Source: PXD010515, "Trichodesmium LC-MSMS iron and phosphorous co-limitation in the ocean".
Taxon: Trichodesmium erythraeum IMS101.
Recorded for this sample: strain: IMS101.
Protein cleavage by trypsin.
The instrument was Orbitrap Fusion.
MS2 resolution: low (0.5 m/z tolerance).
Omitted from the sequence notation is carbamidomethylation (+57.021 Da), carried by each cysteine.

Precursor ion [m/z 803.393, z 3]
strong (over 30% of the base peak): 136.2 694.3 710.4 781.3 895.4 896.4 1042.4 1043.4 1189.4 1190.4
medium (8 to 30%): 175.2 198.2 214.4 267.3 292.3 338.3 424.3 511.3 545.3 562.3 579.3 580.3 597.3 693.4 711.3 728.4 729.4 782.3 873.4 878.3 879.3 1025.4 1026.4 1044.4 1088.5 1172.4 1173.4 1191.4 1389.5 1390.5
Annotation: [(136.2, "immonium Y"), (175.2, "y1"), (338.3, "y2"), (562.3, "y4-H2O"), (580.3, "y4"), (597.3, "b6-H2O"), (694.3, "y5"), (710.4, "b7-H2O"), (728.4, "b7"), (729.4, "b7+i"), (781.3, "y6"), (782.3, "y6+i"), (873.4, "b8-H2O"), (878.3, "y7-NH3"), (879.3, "y7-NH3+i"), (895.4, "y7"), (896.4, "y7+i"), (1025.4, "y8-NH3"), (1026.4, "y8-NH3+i"), (1042.4, "y8"), (1043.4, "y8+i"), (1088.5, "b10-H2O"), (1172.4, "y9-NH3"), (1173.4, "y9-NH3+i"), (1189.4, "y9"), (1190.4, "y9+i"), (1389.5, "y11")]
Putative peptide: QIAQSSLYQSLFFNSNNQYR
Assignment confidence: very high, 99%
Molecular formula: C107H158N30O34
Theoretical neutral mass: 2407.1557 Da
Share of listed intensity explained: 80%
Cleavages seen: 10 of 19
Protein: Phycobilisome linker polypeptide (Tery_0999, Q117E7)
Location: 88-107
Taxon: Trichodesmium erythraeum
Order not fixed by the main ion series: Q1-L7, Y8-Q9, S10-L11, N17-Q18